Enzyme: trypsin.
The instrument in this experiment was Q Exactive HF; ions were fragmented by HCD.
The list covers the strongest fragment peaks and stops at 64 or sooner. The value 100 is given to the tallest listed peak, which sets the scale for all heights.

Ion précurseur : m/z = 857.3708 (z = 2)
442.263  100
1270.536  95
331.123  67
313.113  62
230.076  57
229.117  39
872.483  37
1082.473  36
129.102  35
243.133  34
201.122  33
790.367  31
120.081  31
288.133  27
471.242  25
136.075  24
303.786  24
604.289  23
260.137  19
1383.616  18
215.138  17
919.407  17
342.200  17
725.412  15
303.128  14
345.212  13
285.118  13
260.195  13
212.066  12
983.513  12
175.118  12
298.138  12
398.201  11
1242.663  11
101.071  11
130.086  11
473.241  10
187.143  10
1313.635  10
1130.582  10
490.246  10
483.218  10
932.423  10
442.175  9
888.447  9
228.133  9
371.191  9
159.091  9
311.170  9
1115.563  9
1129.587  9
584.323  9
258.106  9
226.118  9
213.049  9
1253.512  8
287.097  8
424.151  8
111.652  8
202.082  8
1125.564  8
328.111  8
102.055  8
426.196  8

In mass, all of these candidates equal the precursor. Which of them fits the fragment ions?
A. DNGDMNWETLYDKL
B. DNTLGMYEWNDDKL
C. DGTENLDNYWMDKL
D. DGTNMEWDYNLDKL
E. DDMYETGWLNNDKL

B - DNTLGMYEWNDDKL. b and y ion matches: 3 for A, 10 for B, 1 for C, 1 for D and 1 for E.

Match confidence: confident, 99%
Annotation: 260.20 -> y(2); 490.25 -> y(4); 604.29 -> y(5); 790.37 -> y(6); 919.41 -> y(7); 1082.47 -> y(8); 1270.54 -> y(10); 1383.62 -> y(11); 230.08 -> b(2); 331.12 -> b(3); 1253.51 -> y(10)-NH3; 212.07 -> b(2)-H2O; 213.05 -> b(2)-NH3; 313.11 -> b(3)-H2O; 426.20 -> b(4)-H2O; 483.22 -> b(5)-H2O; 202.08 -> a(2); 303.13 -> a(3); 187.14 -> int TL-CO; 215.14 -> int TL; 424.15 -> int MYE; 102.06 -> imm(E); 136.08 -> imm(Y); 159.09 -> imm(W)